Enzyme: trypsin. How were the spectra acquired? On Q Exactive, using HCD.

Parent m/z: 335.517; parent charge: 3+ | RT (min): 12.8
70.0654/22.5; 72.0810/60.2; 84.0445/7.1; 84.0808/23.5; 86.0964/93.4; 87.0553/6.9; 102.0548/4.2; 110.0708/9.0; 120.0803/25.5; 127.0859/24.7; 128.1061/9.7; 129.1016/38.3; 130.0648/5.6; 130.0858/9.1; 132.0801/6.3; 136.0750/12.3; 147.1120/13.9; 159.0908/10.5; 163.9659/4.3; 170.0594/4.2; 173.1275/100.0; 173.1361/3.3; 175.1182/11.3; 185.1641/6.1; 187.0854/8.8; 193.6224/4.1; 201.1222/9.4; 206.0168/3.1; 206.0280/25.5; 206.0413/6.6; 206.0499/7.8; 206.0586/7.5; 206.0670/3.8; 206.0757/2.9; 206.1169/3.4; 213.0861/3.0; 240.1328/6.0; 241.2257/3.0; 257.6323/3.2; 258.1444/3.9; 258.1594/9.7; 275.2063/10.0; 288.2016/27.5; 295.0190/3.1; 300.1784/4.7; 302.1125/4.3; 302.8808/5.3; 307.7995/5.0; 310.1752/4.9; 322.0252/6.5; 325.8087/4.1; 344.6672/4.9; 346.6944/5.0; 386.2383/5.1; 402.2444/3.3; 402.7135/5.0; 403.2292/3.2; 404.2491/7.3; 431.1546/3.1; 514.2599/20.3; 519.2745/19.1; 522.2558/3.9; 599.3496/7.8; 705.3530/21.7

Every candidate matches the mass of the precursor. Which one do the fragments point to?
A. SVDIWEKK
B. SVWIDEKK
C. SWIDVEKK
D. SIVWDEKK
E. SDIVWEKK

(D)

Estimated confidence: 99%
Explained peaks: a2 = 173.13, imm. L/I = 86.10, imm. V = 72.08, y1-18 = 129.10, imm. K-17 = 84.08, y5 = 705.35, int(IVWD) = 514.26, y4 = 519.27, y1 = 147.11, imm. W = 159.09, y2 = 275.21, b2 = 201.12, y1-17 = 130.09, y3 = 404.25, imm. E-18 = 84.04, int(EK-18) = 240.13, y3-18 = 386.24, y6(2+) = 402.71, y5-17(2+) = 344.67, int(WD) = 302.11, imm. E = 102.05, y3-18(2+) = 193.62, int(EK) = 258.14, int(WDE) = 431.15